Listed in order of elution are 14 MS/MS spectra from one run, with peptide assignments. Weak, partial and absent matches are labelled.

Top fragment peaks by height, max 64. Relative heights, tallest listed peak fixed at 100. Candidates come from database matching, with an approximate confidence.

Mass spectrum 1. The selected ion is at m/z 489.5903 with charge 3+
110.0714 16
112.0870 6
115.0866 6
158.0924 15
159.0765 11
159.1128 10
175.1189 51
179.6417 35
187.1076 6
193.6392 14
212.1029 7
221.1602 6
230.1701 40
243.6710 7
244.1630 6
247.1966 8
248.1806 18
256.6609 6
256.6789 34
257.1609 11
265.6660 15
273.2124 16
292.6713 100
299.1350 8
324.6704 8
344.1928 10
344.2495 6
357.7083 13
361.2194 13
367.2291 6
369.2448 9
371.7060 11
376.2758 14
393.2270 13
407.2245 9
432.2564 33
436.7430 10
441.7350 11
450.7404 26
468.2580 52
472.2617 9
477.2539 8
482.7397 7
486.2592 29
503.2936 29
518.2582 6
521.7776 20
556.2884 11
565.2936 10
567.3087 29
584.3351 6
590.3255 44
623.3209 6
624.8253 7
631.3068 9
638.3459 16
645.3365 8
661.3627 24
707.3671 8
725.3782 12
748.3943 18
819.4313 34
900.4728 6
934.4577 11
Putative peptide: [+229.1629]-RM[+15.9949]DASASAASVR
Certainty: 99%
Assignments:
mz,ion
468.2580,parent-CH4SO+++
175.1189,y1
590.3255,y6
230.1701,intact tag
819.4313,y9
432.2564,y4
503.2936,y5
661.3627,y7
748.3943,y8
158.0924,y1-NH3
193.6392,b1++
361.2194,y3
257.1609,y2-NH3
934.4577,y10
344.1928,y3-NH3
631.3068,b3-NH3
324.6704,b3++
482.7397,b7++
518.2582,b8++
900.4728,b7-CH4SO
584.3351,b3-CH4SO
112.0870,Imm-R-NH3

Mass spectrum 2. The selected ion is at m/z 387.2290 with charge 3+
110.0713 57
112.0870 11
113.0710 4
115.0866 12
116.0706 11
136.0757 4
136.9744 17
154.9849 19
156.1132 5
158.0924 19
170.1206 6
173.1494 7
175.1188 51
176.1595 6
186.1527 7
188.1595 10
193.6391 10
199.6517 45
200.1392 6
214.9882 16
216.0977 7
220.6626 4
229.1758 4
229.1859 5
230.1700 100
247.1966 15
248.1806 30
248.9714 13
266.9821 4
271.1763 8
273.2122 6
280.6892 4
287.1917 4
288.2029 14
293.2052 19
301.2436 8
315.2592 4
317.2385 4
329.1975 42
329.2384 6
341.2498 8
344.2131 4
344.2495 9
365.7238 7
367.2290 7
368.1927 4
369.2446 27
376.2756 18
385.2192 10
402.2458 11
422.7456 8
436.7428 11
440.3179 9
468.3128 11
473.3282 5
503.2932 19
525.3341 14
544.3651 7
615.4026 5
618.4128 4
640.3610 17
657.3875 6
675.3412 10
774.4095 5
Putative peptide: [+229.1629]-RVGDTNLR
Certainty: 99%
Assignments:
mz,ion
230.1700,intact tag
175.1188,y1
329.1975,b4++
503.2932,y4
158.0924,y1-NH3
640.3610,b4-NH3
525.3341,b3-NH3
288.2029,y2
112.0870,Imm-R-NH3
468.3128,b2-NH3
436.7428,b6++
402.2458,y3
385.2192,y3-NH3
675.3412,y6
193.6391,b1++
271.1763,y2-NH3
657.3875,b4
774.4095,y7

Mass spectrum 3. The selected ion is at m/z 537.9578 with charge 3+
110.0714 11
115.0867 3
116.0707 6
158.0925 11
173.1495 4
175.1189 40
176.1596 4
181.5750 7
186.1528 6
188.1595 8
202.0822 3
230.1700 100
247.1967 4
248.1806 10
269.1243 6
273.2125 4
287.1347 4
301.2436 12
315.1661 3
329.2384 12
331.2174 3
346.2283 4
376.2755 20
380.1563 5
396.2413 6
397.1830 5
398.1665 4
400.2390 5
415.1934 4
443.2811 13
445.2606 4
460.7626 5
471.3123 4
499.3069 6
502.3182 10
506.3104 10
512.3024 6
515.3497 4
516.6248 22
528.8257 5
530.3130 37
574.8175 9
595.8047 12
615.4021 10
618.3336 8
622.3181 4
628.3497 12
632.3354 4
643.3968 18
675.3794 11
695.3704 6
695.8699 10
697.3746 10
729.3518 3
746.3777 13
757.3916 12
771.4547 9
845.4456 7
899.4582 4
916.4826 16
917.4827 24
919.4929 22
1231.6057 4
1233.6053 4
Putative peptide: [+229.1629]-M[+15.9949]SVEEVC[+57.0215]RK[+229.1629]
Certainty: 90%
Assignments:
mz,ion
230.1700,intact tag
516.6248,parent-CH4SO+++
376.2755,y1
757.3916,b5-CH4SO
628.3497,b4-CH4SO
675.3794,y3-NH3
574.8175,y7++
618.3336,y8++
499.3069,b3-CH4SO
396.2413,y4++
400.2390,b2-CH4SO
460.7626,y5++
515.3497,y2-NH3
Further peaks fit a co-eluting peptide: [+229.1629]-VNSLQER/2 at m/z 537.81, with y1 175.1189, b2 443.2811, b3 530.3130, y5 632.3354, b4 643.3968, y6 746.3777, b5 771.4547

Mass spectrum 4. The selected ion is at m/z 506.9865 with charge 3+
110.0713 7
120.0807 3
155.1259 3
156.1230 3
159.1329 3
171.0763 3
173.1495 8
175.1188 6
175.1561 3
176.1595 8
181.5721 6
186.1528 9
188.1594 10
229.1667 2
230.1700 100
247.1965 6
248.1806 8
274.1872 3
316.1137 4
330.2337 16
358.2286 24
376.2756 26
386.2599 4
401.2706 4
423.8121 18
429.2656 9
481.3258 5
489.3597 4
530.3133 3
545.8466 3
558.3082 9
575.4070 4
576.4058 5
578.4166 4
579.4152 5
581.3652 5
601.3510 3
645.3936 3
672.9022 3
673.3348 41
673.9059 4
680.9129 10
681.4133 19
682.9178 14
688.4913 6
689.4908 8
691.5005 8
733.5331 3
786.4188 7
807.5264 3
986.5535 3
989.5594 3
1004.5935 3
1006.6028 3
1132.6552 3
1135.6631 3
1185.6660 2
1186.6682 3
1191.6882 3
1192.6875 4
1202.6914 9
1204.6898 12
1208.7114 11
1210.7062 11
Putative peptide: [+229.1629]-QAEDIK[+229.1629]K[+229.1629]
Certainty: 99%
Assignments:
mz,ion
230.1700,intact tag
673.3348,b4
376.2756,y1
358.2286,b1
423.8121,y3++
330.2337,a1
558.3082,b3
429.2656,b2
786.4188,b5
581.3652,y6++
481.3258,y4++
316.1137,internal AED
401.2706,a2
545.8466,y5++
530.3133,a3
733.5331,y2

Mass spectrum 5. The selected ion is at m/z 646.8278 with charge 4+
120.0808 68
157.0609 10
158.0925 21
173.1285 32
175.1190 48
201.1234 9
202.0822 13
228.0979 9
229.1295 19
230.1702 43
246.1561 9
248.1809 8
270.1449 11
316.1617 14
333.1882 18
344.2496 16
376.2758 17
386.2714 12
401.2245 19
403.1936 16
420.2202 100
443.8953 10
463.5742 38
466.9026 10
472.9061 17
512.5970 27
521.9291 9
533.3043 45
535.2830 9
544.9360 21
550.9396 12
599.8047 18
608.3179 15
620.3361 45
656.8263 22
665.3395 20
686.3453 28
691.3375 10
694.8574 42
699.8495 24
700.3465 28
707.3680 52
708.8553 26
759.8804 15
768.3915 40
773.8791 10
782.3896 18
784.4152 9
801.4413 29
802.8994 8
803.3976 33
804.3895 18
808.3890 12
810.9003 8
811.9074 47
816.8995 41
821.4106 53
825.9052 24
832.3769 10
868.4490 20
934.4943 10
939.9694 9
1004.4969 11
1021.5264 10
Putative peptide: [+229.1629]-RGVSGDREENSFSLNSSISSAR
Certainty: 99%
Assignments:
mz,ion
420.2202,y4
120.0808,Imm-F
821.4106,y8
707.3680,y7
175.1190,y1
533.3043,y5
620.3361,y6
230.1702,intact tag
816.8995,b13-H2O++
803.3976,y8-H2O
173.1285,internal SL-CO
801.4413,b6
700.3465,b11-NH3++
708.8553,b11++
699.8495,b11-H2O++
825.9052,b13++
656.8263,b10-NH3++
158.0925,y1-NH3
665.3395,b10++
229.1295,y2-NH3
401.2245,b6++
804.3895,y8-NH3
599.8047,b9-NH3++
782.3896,b12++
333.1882,y3
472.9061,b11+++
403.1936,y4-NH3
608.3179,b9++
316.1617,y3-NH3
202.0822,internal NS
386.2714,b1
550.9396,b13+++
1004.4969,y10-NH3
443.8953,b10+++
934.4943,y9
1021.5264,y10
773.8791,b12-NH3++
535.2830,b8-NH3++
201.1234,internal SL
784.4152,b6-NH3
521.9291,b12+++
246.1561,y2

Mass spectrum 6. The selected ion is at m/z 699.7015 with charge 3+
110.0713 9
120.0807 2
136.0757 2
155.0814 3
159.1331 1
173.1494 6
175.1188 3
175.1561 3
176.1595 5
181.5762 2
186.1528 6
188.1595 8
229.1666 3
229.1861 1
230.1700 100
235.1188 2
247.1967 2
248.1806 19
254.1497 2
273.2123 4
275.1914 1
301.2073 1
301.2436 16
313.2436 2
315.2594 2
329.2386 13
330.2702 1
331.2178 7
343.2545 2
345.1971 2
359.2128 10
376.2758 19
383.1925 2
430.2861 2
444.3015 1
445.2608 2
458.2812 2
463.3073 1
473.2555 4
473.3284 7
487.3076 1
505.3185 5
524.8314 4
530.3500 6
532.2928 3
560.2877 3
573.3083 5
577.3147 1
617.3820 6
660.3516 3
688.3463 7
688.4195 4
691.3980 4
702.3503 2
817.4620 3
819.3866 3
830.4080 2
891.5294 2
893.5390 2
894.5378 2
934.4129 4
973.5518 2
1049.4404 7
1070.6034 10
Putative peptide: [+229.1629]-ENSQMDDK[+229.1629]WEK[+229.1629]
Certainty: 99%
Assignments:
mz,ion
230.1700,intact tag
376.2758,y1
359.2128,b1
331.2178,a1
688.3463,b4
1049.4404,b7
505.3185,y2
934.4129,b6
691.3980,y3
473.2555,b2
524.8314,y4++
660.3516,a4
819.3866,b5
560.2877,b3
532.2928,a3
445.2608,a2
487.3076,y2-H2O

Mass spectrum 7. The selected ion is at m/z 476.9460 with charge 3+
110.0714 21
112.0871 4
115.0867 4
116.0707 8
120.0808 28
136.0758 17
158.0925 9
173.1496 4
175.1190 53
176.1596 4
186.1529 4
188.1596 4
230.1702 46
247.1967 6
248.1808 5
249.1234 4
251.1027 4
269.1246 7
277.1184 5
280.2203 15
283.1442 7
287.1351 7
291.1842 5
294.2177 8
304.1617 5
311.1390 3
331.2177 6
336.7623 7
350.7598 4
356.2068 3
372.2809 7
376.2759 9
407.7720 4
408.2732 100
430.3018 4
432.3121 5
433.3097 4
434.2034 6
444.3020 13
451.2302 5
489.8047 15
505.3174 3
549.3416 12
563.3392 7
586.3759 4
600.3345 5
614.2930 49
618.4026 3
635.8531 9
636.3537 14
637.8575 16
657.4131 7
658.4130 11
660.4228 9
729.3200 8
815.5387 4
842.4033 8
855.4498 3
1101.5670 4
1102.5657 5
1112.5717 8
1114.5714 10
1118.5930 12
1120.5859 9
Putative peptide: [+229.1629]-K[+229.1629]IDYFER
Certainty: 99%
Assignments:
mz,ion
408.2732,b3++
175.1190,y1
614.2930,y4
230.1702,intact tag
120.0808,Imm-F
136.0758,Imm-Y
489.8047,b4++
158.0925,y1-NH3
294.2177,b1++
842.4033,y6
729.3200,y5
563.3392,b5++
283.1442,internal YF-CO
287.1351,y2-NH3
434.2034,y3-NH3
451.2302,y3
277.1184,internal FE
304.1617,y2
249.1234,internal FE-CO
350.7598,b2++
112.0871,Imm-R-NH3
815.5387,b3
311.1390,internal YF

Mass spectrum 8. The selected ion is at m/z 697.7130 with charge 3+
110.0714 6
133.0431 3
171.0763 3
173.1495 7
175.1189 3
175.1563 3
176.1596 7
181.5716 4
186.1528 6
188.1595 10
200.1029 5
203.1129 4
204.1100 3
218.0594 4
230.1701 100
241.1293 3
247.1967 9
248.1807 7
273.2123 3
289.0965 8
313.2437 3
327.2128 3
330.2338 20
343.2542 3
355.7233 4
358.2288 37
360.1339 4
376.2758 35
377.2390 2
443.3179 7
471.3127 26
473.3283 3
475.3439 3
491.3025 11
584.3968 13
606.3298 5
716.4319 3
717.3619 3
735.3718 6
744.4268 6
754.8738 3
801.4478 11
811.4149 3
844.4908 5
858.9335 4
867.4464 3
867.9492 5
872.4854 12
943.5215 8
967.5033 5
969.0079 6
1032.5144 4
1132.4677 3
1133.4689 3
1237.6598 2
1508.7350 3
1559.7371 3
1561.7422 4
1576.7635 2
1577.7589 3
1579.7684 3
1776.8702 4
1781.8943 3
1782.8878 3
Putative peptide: [+229.1629]-QLLC[+57.0215]GAAVGTREDDK[+229.1629]
Certainty: 99%
Assignments:
mz,ion
230.1701,intact tag
358.2288,b1
376.2758,y1
471.3127,b2
330.2338,a1
584.3968,b3
872.4854,b6
801.4478,b5
491.3025,y2
943.5215,b7
289.0965,internal C[+57.0215]GA
443.3179,a2
735.3718,y4
744.4268,b4
606.3298,y3
200.1029,internal GAA
844.4908,a6
360.1339,internal C[+57.0215]GAA
1032.5144,y7-NH3
218.0594,internal C[+57.0215]G
133.0431,Imm-C(cam)
716.4319,a4
717.3619,y4-H2O

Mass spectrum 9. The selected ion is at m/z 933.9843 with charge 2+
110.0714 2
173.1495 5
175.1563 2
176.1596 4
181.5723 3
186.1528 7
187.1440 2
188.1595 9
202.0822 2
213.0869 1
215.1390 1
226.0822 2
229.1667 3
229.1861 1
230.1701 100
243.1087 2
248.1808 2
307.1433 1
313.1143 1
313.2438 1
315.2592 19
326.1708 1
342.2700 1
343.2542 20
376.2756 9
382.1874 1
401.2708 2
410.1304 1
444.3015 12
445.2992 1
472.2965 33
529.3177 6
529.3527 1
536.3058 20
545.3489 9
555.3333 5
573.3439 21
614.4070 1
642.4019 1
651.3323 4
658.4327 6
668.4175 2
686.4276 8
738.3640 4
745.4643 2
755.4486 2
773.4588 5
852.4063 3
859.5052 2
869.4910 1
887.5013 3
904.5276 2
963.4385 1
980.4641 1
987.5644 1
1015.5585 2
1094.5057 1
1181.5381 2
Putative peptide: [+229.1629]-LETLSNQNSDC[+57.0215]K[+229.1629]
Certainty: 99%
Assignments:
mz,ion
230.1701,intact tag
472.2965,b2
573.3439,b3
536.3058,y2
343.2542,b1
315.2592,a1
444.3015,a2
545.3489,a3
376.2756,y1
686.4276,b4
658.4327,a4
773.4588,b5
555.3333,b3-H2O
738.3640,y4
651.3323,y3
887.5013,b6
852.4063,y5
755.4486,b5-H2O
1181.5381,y8
1015.5585,b7
745.4643,a5
202.0822,internal SN
668.4175,b4-H2O
243.1087,internal NQ
859.5052,a6
187.1440,internal TL-CO
963.4385,y6-NH3
869.4910,b6-H2O
987.5644,a7
980.4641,y6
1094.5057,y7
215.1390,internal TL

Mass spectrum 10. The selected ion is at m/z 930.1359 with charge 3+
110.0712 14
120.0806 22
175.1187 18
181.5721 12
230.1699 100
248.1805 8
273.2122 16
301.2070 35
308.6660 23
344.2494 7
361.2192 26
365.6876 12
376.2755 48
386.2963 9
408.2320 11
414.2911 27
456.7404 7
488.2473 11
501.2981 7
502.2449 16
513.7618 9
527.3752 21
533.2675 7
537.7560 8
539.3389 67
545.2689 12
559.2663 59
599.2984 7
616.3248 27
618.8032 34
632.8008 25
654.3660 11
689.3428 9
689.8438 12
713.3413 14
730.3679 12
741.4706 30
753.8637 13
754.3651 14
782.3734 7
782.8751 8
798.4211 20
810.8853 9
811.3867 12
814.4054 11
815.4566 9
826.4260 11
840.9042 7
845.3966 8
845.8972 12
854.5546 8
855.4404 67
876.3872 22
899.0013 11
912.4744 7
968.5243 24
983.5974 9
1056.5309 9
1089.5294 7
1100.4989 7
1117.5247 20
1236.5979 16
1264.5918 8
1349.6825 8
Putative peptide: [+229.1629]-RDDNIC[+57.0215]NFLEGGSLIGGSDYK[+229.1629]
Certainty: 99%
Assignments:
mz,ion
230.1699,intact tag
855.4404,y6
539.3389,y2
559.2663,b7++
376.2755,y1
616.3248,b3
632.8008,b8++
968.5243,y7
308.6660,b3++
120.0806,Imm-F
1117.5247,b7
798.4211,y5
1236.5979,a8
502.2449,b6++
754.3651,b10++ 13C
713.3413,b4-NH3
753.8637,b10++
811.3867,b12++ 13C
365.6876,b4++
845.8972,b13-H2O++ 13C
689.8438,b9++ 13C
730.3679,b4
826.4260,b5-NH3
654.3660,y3
689.3428,b9++
810.8853,b12++
782.8751,b11++ 13C
1264.5918,b8
845.3966,b13-H2O++
1100.4989,b7-NH3
599.2984,b3-NH3
782.3734,b11++
501.2981,b2
1089.5294,a7
Further peaks fit a co-eluting peptide: [+229.1629]-AILVDLEPGTM[+15.9949]DSVR/2 at m/z 931.00, with y1 175.1187, y3 361.2192, b2 414.2911, b3 527.3752, b5 741.4706, b6 854.5546, b7 983.5974

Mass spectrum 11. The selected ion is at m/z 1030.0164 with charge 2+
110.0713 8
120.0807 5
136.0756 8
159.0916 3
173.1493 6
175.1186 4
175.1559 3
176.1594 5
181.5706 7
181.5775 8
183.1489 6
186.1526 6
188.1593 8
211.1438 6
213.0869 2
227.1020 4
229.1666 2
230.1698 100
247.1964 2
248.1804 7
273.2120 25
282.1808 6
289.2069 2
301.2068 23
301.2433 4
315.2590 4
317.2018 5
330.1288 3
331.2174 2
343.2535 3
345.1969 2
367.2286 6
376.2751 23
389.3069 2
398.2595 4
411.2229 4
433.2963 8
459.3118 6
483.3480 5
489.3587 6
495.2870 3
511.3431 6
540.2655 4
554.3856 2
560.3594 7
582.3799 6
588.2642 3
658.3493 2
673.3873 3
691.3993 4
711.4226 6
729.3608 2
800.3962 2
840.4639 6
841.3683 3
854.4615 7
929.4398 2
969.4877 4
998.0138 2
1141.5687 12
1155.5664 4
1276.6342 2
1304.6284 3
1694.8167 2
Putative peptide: [+229.1629]-APLAEEWDYM[+15.9949]TMK[+229.1629]
Certainty: 65%
Also possible: [+229.1629]-APLAEEWDYMTM[+15.9949]K[+229.1629] - 35%
These differ only in where the modification sits.
Assignments for the leading candidate:
mz,ion
230.1698,intact tag
273.2120,a1
376.2751,y1
301.2068,b1
1141.5687,b8
136.0756,Imm-Y
854.4615,y5-CH4SO
282.1808,internal PLA
511.3431,b3
840.4639,b6
582.3799,b4
711.4226,b5
483.3480,a3
411.2229,internal PLAE
691.3993,y4-CH4SO
969.4877,y6-CH4SO
398.2595,b2
540.2655,internal PLAEE
1155.5664,y7-CH4SO
1304.6284,b9
159.0916,Imm-W
330.1288,internal AEE
1276.6342,a9
554.3856,a4
998.0138,parent-CH4SO++
1694.8167,y12-CH4SO

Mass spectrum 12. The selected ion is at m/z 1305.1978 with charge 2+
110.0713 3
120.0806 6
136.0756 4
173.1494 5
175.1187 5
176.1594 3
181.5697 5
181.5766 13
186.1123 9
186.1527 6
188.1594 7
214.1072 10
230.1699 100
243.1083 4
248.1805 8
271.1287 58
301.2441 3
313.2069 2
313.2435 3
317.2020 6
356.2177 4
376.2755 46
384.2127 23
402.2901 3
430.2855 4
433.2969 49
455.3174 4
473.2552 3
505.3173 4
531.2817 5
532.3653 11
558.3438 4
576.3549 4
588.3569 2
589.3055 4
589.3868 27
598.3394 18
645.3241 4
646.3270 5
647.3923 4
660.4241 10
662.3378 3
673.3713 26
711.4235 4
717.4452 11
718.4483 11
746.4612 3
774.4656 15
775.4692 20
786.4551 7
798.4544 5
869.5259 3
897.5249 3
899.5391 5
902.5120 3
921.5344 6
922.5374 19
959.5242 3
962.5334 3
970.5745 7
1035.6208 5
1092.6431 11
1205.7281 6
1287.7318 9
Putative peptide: [+229.1629]-M[+15.9949]GIDISVLM[+15.9949]GANIASEVAAEK[+229.1629]
Certainty: 90%
Assignments:
mz,ion
230.1699,intact tag
376.2755,y1
598.3394,b4-CH4SO
798.4544,b6-CH4SO
576.3549,y3
647.3923,y4
711.4235,b5-CH4SO
505.3173,y2
558.3438,y3-H2O
746.4612,y5
662.3378,b4
962.5334,y7
897.5249,b7-CH4SO

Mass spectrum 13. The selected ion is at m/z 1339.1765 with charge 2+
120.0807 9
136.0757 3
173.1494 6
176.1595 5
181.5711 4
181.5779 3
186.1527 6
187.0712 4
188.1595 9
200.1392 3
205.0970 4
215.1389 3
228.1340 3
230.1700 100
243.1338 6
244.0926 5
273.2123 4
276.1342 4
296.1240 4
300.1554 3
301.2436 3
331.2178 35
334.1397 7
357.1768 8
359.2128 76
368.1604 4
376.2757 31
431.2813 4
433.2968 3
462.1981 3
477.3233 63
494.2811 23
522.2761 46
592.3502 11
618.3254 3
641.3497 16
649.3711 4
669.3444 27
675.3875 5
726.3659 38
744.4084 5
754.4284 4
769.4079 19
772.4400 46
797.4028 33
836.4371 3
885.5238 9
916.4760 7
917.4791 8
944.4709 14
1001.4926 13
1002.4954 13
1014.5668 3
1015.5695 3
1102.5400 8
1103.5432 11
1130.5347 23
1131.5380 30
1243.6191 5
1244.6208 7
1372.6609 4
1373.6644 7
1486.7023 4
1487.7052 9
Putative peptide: [+229.1629]-EYFGAFGEIENIELPM[+15.9949]DTK[+229.1629]
Certainty: 99%
Assignments:
mz,ion
230.1700,intact tag
359.2128,b1
477.3233,y2
772.4400,y5-CH4SO
522.2761,b2
726.3659,b4
331.2178,a1
797.4028,b5
376.2757,y1
1131.5380,b8 13C
669.3444,b3
494.2811,a2
1130.5347,b8
769.4079,a5
641.3497,a3
944.4709,b6
1002.4954,b7 13C
1001.4926,b7
1103.5432,a8 13C
592.3502,y3
885.5238,y6-CH4SO
120.0807,Imm-F
1102.5400,a8
357.1768,internal IEN
917.4791,a6 13C
916.4760,a6
334.1397,internal FGE
1373.6644,b10 13C
243.1338,internal EI
244.0926,internal EN
675.3875,y4-CH4SO
1243.6191,b9
276.1342,internal FGA
1372.6609,b10
368.1604,internal YFG
205.0970,internal FG
187.0712,internal GE
1486.7023,b11
836.4371,y5
136.0757,Imm-Y
1015.5695,y7-CH4SO 13C
300.1554,internal GEI
1014.5668,y7-CH4SO
200.1392,internal NI-CO
228.1340,internal NI
215.1389,internal EI-CO

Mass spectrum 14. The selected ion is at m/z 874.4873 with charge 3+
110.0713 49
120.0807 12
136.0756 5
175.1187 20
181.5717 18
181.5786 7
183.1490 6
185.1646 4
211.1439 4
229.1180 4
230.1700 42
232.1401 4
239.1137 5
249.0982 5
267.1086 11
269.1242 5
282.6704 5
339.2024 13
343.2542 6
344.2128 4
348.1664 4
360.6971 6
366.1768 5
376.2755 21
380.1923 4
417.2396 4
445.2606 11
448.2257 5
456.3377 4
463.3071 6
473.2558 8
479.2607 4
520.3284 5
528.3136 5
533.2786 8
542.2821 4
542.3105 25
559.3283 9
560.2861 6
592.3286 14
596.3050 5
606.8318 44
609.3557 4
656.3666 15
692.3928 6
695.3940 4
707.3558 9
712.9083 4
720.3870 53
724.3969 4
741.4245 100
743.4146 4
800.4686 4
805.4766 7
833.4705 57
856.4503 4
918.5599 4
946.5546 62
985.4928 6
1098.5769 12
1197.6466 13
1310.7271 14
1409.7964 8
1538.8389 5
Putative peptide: [+229.1629]-NTFQLLHEVLVIEDPIQVER
Certainty: 99%
Assignments:
mz,ion
741.4245,y6
946.5546,b6
833.4705,b5
720.3870,b4
110.0713,Imm-H
606.8318,b8++
230.1700,intact tag
542.3105,b7++
175.1187,y1
656.3666,b9++
592.3286,b3
1310.7271,y11
1197.6466,y10
339.2024,internal PIQ
1098.5769,y9
120.0807,Imm-F
445.2606,b2
267.1086,internal HE
1409.7964,y12
805.4766,a5
692.3928,a4
183.1490,internal PI-CO
985.4928,y8
366.1768,internal HEV
249.0982,internal HE-H2O
239.1137,internal HE-CO
1538.8389,y13
348.1664,internal HEV-H2O
229.1180,internal EV
211.1439,internal PI
724.3969,y6-NH3
344.2128,b1
712.9083,b10++
479.2607,internal LHEV
918.5599,a6
856.4503,y7
380.1923,internal LHE

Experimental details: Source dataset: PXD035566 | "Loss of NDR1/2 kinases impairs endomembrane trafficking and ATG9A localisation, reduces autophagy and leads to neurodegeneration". The sample material stems from Mus musculus. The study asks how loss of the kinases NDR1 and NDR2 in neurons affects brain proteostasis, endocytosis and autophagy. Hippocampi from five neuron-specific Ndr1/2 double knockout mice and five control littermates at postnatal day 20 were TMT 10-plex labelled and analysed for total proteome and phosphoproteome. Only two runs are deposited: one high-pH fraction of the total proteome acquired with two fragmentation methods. Hippocampus lysis, trypsin digestion, TMT 10-plex labelling, pooling, C18 cleanup, sequential TiO2/Fe-NTA phosphoenrichment (flow-through for total proteome), high-pH reversed-phase fractionation; DDA on Orbitrap Eclipse with HCD MS2 or SPS MS3. Sample conditions: strain: C57BL/6J background; material: hippocampus; time: postnatal day 20; extract: total proteome (phospho-enrichment flow-through), high-pH reversed-phase fraction; tmt mix: 5 control and 5 Ndr1/2 double knockout hippocampi; fraction: high-pH fraction 4. The sample was digested using trypsin. Which instrument and fragmentation? Orbitrap Eclipse and HCD.